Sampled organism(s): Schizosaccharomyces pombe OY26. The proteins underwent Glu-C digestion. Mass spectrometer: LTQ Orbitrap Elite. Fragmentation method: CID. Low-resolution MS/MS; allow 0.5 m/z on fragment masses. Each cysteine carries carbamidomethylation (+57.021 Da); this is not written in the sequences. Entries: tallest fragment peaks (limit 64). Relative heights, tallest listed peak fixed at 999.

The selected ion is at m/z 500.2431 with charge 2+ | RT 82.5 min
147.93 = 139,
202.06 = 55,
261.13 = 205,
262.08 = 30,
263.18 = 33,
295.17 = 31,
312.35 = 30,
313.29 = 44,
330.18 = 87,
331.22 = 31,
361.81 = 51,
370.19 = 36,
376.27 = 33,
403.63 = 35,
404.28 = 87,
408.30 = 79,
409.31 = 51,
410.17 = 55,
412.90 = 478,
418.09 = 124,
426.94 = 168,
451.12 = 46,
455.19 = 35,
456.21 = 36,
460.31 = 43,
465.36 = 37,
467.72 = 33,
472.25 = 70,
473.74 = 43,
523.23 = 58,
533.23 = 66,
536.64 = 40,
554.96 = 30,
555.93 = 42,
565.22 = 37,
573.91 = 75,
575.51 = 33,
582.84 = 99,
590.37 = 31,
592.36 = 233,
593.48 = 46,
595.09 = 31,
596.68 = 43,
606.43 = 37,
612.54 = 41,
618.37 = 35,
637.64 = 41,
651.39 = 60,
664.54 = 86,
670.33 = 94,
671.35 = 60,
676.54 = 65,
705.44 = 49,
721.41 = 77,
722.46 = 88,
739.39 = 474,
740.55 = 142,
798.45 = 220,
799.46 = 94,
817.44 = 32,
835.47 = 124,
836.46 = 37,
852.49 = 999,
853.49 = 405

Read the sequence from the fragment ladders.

The precursor ion at m/z 500.2431 carries charge 2+, so its neutral mass is 998.472 Da.

y fragments, read from the C-terminus, starting with one water and one proton (19.018):
y1 147.93: +128.91 = E
y2 261.13: +113.20 = L/I
y3 408.30: +147.17 = F
y4 523.23: +114.93 = D
y5 670.33: +147.10 = F
y6 798.45: +128.12 = K/Q
Between the last y ion and the whole peptide (MH+): 201.03 = maybe N + S; order not shown

b ladder from the N-terminus, baseline proton = 1.007:
b2 202.06: +201.05 = maybe N + S; order not shown
b3 330.18: +128.12 = K/Q
b5 592.36: +262.18 = maybe D + F, or D + M(+15.99), or M + M, or V + Y; order not shown
b6 739.39: +147.03 = F
b7 852.49: +113.10 = L/I
Gap between the last b ion and the whole peptide (MH+, less water): 128.98 = E

Sequence with mass gaps: <201.05>(K/Q)FDFLE. Each L may be isoleucine.

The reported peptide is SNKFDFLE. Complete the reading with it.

Gap 201.05 -> SN (201.075)
The peptide's calculated mass is 998.471 Da.

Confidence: secure, 99%
Peak annotations:
y1+	147.93
y2+	261.13
y3+	408.30
y4+	523.23
y5+	670.33
y6+	798.45
b2+	202.06
b3+	330.18
b5+	592.36
b6+	739.39
b7+	852.49
b7++	426.94
b3-NH3+	313.29
b4-NH3+	460.31
b6-H2O+	721.41
b7-NH3+	835.47
b5+ isotope	593.48
b6+ isotope	740.55
y6+ isotope	799.46
b7-NH3+ isotope	836.46
b7+ isotope	853.49